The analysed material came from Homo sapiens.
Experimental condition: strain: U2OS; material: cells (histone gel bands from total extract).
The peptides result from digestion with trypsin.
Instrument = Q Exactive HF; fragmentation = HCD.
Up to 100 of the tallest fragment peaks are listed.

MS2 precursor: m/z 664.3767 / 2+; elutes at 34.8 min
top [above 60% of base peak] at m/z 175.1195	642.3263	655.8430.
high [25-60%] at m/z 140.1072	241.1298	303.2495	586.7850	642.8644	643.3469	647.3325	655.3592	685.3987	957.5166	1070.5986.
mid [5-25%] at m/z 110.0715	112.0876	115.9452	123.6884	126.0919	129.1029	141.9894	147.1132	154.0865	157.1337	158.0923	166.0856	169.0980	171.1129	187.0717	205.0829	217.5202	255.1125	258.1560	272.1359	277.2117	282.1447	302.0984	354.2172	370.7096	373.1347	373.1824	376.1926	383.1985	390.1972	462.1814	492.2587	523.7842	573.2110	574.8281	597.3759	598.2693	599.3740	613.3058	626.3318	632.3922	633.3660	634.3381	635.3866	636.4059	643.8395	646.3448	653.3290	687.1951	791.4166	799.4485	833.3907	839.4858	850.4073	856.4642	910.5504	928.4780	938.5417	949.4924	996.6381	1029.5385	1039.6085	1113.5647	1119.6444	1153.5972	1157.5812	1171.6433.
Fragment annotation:
ion	m/z
imm R-NH3	112.0876
y1-NH3	158.0923
y1	175.1195
b2-NH3	241.1298
b2	258.1560
y2-NH3	272.1359
b3-NH3	354.2172
b7(2+)	370.7096
y3-NH3	373.1824
b6-NH3	626.3318
b6	643.3469
parent-H2O(2+)	655.3592
y6	685.3987
y7	799.4485
b8	839.4858
y8	856.4642
a9	910.5504
b9	938.5417
y9	957.5166
b10	1039.6085
y10	1070.5986
ID: TRITGNPVVTNR, probability 99%
PTMs: none; Formula: C55H98N20O18; Mass error: +1.5 ppm; Cleavages seen: 10 of 11; Protein match: Helicase MOV-10 (MOV10, Q9HCE1); Organism: Homo sapiens; Measured neutral mass: 1326.739 Da; Stretches of unproven order: T1-R2